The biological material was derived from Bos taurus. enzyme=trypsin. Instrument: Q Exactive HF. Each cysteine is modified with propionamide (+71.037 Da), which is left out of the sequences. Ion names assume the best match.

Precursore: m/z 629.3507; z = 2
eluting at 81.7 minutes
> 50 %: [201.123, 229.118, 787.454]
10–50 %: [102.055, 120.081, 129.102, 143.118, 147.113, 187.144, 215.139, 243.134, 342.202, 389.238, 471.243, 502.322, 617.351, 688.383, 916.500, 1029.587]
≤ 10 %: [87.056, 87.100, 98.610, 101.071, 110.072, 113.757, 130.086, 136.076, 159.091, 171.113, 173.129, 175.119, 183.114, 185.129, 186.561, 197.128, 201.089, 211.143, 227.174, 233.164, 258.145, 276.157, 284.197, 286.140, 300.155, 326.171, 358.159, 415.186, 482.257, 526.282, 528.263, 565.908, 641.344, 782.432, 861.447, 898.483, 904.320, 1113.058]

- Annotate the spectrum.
  147.11 is y1+ +K, 276.16 is y2+ +E, 389.24 is y3+ +L, 502.32 is y4+ +I, 617.35 is y5+ +D, 688.38 is y6+ +A, 787.45 is y7+ +V, 916.50 is y8+ +E, 1029.59 is y9+ +L, 229.12 is b2+ +DL, 342.20 is b3+ +L, 471.24 is b4+ +E, 641.34 is b6+ +VA, 129.10 is y1-H2O+, 130.09 is y1-NH3+, 258.15 is y2-H2O+, 898.48 is y8-H2O+, 201.12 is a2+, 143.12 is internal-VA-CO, 171.11 is internal-VA, 215.14 is internal-LE-CO, 227.17 is internal-LL, 243.13 is internal-LE, 286.14 is internal-VAD, 300.16 is internal-EVA, 102.06 is immonium E

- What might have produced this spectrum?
  DLLEVADILEK (almost certain, 99%)

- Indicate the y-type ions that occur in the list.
  y1, y2, y3, y4, y5, y6, y7, y8 and y9.

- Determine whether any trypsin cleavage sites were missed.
  Missed cleavages: none.

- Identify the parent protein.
  GrpE protein homolog 1, mitochondrial (GRPEL1, Q3SZC1), residues 110 to 120.

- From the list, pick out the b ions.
  b2, b3, b4 and b6.